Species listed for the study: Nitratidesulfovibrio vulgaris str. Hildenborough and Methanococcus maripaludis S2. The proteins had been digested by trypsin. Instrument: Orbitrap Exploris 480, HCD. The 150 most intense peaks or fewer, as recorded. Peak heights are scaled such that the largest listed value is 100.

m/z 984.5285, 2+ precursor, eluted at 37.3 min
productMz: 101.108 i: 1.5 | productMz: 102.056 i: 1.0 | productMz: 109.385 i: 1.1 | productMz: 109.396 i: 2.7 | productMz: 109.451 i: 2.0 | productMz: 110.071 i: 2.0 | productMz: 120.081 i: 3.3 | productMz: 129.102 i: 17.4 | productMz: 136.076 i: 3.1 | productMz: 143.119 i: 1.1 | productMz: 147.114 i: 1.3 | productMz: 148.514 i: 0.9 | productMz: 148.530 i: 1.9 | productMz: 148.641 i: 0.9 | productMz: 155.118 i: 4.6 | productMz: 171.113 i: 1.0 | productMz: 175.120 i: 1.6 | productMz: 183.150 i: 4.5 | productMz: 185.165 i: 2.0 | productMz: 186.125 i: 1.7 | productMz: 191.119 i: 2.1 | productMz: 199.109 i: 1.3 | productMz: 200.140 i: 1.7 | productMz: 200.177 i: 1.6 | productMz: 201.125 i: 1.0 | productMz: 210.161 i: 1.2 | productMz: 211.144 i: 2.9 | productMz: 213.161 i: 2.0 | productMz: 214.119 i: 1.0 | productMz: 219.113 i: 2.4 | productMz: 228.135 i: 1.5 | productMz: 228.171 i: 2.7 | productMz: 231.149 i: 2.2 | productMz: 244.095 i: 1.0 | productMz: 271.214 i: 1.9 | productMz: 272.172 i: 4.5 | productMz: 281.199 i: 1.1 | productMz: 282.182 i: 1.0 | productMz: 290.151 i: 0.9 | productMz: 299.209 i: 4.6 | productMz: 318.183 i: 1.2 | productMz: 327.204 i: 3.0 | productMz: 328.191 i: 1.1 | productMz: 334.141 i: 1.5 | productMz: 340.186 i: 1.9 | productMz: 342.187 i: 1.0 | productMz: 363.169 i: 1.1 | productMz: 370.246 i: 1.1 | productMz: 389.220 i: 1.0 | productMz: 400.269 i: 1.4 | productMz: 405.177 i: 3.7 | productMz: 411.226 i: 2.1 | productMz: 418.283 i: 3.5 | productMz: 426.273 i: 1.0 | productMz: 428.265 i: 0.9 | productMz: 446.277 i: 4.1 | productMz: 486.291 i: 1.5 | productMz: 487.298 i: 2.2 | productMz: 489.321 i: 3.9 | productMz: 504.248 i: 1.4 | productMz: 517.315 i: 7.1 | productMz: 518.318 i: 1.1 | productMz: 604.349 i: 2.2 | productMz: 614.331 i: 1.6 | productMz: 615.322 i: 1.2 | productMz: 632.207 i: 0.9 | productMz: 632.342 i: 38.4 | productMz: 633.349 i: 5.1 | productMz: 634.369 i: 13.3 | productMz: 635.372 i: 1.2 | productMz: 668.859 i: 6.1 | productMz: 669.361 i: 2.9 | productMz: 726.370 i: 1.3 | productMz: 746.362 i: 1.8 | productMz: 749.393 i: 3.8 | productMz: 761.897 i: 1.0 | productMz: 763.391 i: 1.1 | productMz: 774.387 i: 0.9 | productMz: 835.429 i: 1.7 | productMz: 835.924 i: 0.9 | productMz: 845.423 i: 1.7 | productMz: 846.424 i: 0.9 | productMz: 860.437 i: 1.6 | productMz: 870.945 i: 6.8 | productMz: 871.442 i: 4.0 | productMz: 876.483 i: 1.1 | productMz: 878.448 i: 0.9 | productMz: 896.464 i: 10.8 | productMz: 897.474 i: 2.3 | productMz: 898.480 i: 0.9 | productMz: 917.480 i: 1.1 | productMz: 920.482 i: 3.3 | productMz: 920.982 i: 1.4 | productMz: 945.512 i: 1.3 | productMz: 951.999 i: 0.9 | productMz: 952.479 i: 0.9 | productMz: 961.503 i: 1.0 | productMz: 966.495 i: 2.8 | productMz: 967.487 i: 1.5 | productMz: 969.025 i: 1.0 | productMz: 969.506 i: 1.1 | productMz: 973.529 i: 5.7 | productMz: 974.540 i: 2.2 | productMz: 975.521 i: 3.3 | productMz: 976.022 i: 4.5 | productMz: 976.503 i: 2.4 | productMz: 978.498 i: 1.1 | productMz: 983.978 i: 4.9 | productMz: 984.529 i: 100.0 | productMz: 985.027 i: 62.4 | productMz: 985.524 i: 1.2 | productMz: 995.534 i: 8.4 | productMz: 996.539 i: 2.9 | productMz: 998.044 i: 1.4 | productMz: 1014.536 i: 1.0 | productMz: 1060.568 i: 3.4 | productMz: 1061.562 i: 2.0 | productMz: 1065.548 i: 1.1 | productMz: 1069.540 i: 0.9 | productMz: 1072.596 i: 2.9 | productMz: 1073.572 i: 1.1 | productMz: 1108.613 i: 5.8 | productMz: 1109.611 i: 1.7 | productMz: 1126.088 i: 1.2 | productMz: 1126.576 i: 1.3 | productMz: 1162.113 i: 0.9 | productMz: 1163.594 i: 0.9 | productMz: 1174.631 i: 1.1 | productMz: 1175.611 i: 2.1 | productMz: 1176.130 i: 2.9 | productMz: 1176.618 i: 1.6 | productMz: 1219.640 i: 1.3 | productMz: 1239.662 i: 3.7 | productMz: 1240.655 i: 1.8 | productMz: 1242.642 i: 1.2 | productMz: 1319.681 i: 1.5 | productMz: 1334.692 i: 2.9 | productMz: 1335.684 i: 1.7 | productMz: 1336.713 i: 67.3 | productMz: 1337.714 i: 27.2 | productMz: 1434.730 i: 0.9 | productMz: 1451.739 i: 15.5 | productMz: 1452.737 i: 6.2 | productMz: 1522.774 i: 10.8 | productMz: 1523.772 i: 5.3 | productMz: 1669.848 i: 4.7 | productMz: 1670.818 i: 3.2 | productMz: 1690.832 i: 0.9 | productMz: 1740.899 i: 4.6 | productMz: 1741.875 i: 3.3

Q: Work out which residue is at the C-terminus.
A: R = arginine.

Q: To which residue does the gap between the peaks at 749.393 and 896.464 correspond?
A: The gap is 147.071, which matches phenylalanine (F), residue mass 147.068.

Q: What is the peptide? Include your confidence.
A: KVAFADPMLVFDFSKPR
Confidence in the match: high

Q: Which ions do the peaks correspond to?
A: {"175.120": "y1", "272.172": "y2", "400.269": "y3", "487.298": "y4", "634.369": "y5", "749.393": "y6", "896.464": "y7", "995.534": "y8", "1108.613": "y9", "1239.662": "y10", "1336.713": "y11", "668.859": "y11^2+", "1451.739": "y12", "726.370": "y12^2+", "1522.774": "y13", "761.897": "y13^2+", "1669.848": "y14", "835.429": "y14^2+", "1740.899": "y15", "870.945": "y15^2+", "920.482": "y16^2+", "228.171": "b2", "299.209": "b3", "446.277": "b4", "517.315": "b5", "632.342": "b6", "860.437": "b8", "973.529": "b9", "1072.596": "b10", "1334.692": "b12", "878.448": "y7-H2O", "978.498": "y8-NH3", "1319.681": "y11-NH3", "1434.730": "y12-NH3", "210.161": "b2-H2O", "211.144": "b2-NH3", "281.199": "b3-H2O", "282.182": "b3-NH3", "428.265": "b4-H2O", "614.331": "b6-H2O", "615.322": "b6-NH3", "101.108": "a1", "200.177": "a2", "271.214": "a3", "418.283": "a4", "489.321": "a5", "604.349": "a6", "975.521": "parent-H2O^2+", "976.022": "parent-NH3^2+", "984.529": "parent^2+", "143.119": "internal VA-CO", "171.113": "internal VA", "185.165": "internal LV-CO", "191.119": "internal AF-CO", "213.161": "internal LV", "219.113": "internal AF", "290.151": "internal AFA", "318.183": "internal VAF", "334.141": "internal FAD", "342.187": "internal PML", "389.220": "internal VAFA", "405.177": "internal AFAD", "120.081": "imm. F", "518.318": "b5 13C", "633.349": "b6 13C", "635.372": "y5 13C", "669.361": "y11^2+ 13C", "835.924": "y14^2+ 13C", "871.442": "y15^2+ 13C", "897.474": "y7 13C", "898.480": "y7 13C2", "920.982": "y16^2+ 13C", "974.540": "b9 13C", "985.027": "parent^2+ 13C", "985.524": "parent^2+ 13C2", "996.539": "y8 13C", "1109.611": "y9 13C", "1240.655": "y10 13C", "1335.684": "b12 13C", "1337.714": "y11 13C", "1452.737": "y12 13C", "1523.772": "y13 13C"}

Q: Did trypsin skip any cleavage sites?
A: 1, on the C-terminal side of K1.

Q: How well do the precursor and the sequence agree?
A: Theoretical m/z 984.5242; mass error +4.3 ppm.